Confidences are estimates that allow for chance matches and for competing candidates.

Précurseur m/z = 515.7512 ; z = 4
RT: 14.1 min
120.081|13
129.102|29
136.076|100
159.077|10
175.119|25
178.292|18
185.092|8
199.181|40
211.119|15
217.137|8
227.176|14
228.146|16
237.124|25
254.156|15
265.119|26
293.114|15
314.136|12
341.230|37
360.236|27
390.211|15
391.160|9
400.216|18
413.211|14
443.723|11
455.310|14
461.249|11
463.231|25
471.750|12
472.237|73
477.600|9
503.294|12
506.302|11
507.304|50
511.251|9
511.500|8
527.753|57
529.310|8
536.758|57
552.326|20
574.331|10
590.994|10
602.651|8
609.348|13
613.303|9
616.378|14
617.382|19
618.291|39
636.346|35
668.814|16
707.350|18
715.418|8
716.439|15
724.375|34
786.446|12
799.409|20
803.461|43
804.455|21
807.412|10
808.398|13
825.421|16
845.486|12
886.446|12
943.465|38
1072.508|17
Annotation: y1 +R = 175.119, y3 +GK = 360.236, y4 +F = 507.304, y4^2 = 254.156, y5 +E = 636.346, y6 +Y = 799.409, y7 +S = 886.446, y7^2 = 443.723, y8 +G = 943.465, y8^2 = 472.237, y9 +E = 1072.508, y9^2 = 536.758, y10^2 +Y = 618.291, y11^2 +T = 668.814, b2 +AR = 228.146, b3 +L = 341.230, b5 +PN = 552.326, b6 +G = 609.348, b7 +D = 724.375, b8 +T = 825.421, b8^2 = 413.211, y8-H2O^2 = 463.231, y9-H2O^2 = 527.753, b2-NH3 = 211.119, b7-NH3 = 707.350, b8-H2O = 807.412, b8-NH3 = 808.398, parent-H2O^4 = 511.251, parent-NH3^4 = 511.500, internal-TY-CO = 237.124, internal-TY = 265.119, internal-YE = 293.114, immonium F = 120.081, immonium Y = 136.076
Top hit: ARLPNGDTYEGSYEFGKR
Est. probability: 0.99
Other possibilities: none
Modified residues: none
Precursor error: -0.1 ppm
Explained intensity: 68%
Bond coverage: 14 of 17
From protein: Radial spoke head 1 homolog (Rsph1, Q8VIG3)
Protein positions: 36-53
Protein's organism: Mus musculus
Order not shown by the fragments: A1-R2, P4-N5, G16-K17

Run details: Taxonomy: Mus musculus. The sample: material: chromatoid body from testis; genotype: control (Smg6 floxed, Ngn3-Cre negative); extract: DDX4 immunoprecipitation (chromatoid body isolation). The protein sample was treated with trypsin for digestion. Tandem mass spectra were obtained on LTQ Orbitrap Elite by means of HCD fragmentation.